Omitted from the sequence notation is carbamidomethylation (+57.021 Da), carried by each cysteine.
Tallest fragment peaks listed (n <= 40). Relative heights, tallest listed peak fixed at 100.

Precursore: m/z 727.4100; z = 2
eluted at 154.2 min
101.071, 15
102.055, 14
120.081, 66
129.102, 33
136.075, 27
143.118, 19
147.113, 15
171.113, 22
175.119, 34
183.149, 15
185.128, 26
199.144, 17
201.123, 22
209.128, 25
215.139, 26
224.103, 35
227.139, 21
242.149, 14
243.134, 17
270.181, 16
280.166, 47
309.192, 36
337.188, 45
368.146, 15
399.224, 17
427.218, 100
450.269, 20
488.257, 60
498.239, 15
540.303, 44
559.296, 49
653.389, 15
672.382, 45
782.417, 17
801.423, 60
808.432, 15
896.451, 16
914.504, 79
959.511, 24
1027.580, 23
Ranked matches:
* (+42.01)-LAAEILELAGNAAR, very likely, 90%
Formula: C63H108N18O21 | Monoisotopic mass: 1452.7936 Da | Precursor mass error: +8.1 ppm | Backbone bonds with an ion: 8 of 13 | From protein: Core histone macro-H2A.2 (MACROH2A2, Q9P0M6) | Location: 56-69 | Measured neutral mass: 1452.805 Da
Peak identities:
102.055: imm. E
175.119: y1
185.128: int LA
199.144: a2
209.128: b2-H2O
215.139: int EI-CO
227.139: b2
242.149: int LAG
243.134: int EI
270.181: a3
280.166: b3-H2O
399.224: a4
427.218: b4
488.257: y5
540.303: b5
559.296: y6
653.389: b6
672.382: y7
801.423: y8
914.504: y9
1027.580: y10

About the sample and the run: This one is from Homo sapiens. The sample: material: prostate tissue, formalin-fixed paraffin-embedded; method: Super-SILAC spike-in standard, SAX fractionation, Q Exactive; extract: whole cell protein extract, FASP digest. Fragmentation technique: HCD.